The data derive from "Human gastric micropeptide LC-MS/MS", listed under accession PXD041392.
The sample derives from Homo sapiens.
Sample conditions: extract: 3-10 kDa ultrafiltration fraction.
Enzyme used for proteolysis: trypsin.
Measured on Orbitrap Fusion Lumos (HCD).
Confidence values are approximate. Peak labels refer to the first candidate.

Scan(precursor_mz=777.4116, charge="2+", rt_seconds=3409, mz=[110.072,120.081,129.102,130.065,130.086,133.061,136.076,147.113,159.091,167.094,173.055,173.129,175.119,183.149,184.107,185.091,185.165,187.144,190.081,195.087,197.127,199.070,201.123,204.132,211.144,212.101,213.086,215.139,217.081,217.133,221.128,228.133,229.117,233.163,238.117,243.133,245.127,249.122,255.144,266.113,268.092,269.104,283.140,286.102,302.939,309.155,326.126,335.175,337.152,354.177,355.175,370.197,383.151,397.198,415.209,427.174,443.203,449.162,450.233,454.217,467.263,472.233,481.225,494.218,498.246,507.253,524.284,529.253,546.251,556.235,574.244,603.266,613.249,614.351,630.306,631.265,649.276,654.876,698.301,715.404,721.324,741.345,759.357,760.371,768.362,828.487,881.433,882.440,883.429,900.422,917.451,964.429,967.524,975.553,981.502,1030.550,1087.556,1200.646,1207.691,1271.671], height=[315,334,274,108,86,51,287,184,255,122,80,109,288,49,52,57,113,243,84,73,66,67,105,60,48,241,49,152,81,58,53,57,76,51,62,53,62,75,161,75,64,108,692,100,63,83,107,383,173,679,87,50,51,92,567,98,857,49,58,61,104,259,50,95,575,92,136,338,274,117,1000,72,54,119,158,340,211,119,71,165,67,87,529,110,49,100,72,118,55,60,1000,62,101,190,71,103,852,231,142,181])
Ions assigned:
- y1, 175.119
- y7, 917.451
- y8, 1030.550
- y9, 1087.556
- y10, 1200.646
- y11, 1271.671
- b2, 212.101
- b3, 283.140
- b4, 354.177
- b5, 467.263
- b6, 524.284
- y7-NH3, 900.422
- b3-NH3, 266.113
- b4-NH3, 337.152
- b5-NH3, 450.233
- b6-NH3, 507.253
- a2, 184.107
- a3, 255.144
- imm. F, 120.081
- imm. Y, 136.076
Peptide call: [Delta:H(2)C(2)]-QGAAIGIPYFTAYR 90%
PTMs: an acetaldehyde adduct on the N-terminus
Theoretical neutral mass: 1552.8038 Da
Protein's organism: Homo sapiens
Observed mass: 1552.809 Da